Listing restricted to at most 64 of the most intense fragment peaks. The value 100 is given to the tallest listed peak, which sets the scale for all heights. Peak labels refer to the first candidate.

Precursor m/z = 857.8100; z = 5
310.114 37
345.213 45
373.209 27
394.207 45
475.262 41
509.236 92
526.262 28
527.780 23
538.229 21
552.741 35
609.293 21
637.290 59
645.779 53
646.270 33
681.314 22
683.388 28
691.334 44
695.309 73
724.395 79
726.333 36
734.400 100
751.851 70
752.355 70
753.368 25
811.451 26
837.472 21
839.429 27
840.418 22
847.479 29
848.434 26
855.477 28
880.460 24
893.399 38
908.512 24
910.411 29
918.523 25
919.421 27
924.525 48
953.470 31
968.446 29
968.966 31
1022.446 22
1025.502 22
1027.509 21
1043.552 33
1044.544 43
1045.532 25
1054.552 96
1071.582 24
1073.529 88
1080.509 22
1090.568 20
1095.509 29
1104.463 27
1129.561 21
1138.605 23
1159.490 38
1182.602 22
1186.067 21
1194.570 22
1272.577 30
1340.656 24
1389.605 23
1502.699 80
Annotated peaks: 509.236 is int(PPAQD) | 1502.699 is b14 | 695.309 is b13^2 | 752.355 is b14^2+i | 751.851 is b14^2 | 637.290 is int(PPAQDQ) | 645.779 is b12^2 | 394.207 is int(PPAQ) | 691.334 is y6 | 475.262 is y4 | 1159.490 is y10 | 893.399 is y8 | 310.114 is b3 | 552.741 is b11^2 | 968.966 is y17^2 | 1272.577 is y11 | 910.411 is y16-H2O^2 | 919.421 is y16^2 | 1104.463 is b11 | 1389.605 is b13 | 1025.502 is y18^2 | 1022.446 is y9 | 538.229 is b5
First choice: DGHLDGSEVGHWVLPPAQDQPLVEAN(deam)HLLHESDTDKDGR, probability 0.30; DGHLDGSEVGHWVLPPAQDQPLVEANHLLHESDTDKDGR at M+1, probability 0.20; DGHLDGSEVGHWVLPPAQDQ(deam)PLVEANHLLHESDTDKDGR, probability 0.20; DGHLDGSEVGHWVLPPAQ(deam)DQPLVEANHLLHESDTDKDGR, probability 0.20
Protein match: Reticulocalbin-3 (RCN3, Q96D15) | Residues: 258-296 | Taxon: Homo sapiens | Measured neutral mass: 4284.014 Da

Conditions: Material from Homo sapiens was analysed. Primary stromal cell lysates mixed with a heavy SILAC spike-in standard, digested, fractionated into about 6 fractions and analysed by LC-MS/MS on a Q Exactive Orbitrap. Conditions of this sample: material: eutopic endometrial stromal cells; method: SILAC spike-in standard, Q Exactive LC-MS/MS. Cleavage enzyme: trypsin. Spectra were acquired by HCD fragmentation.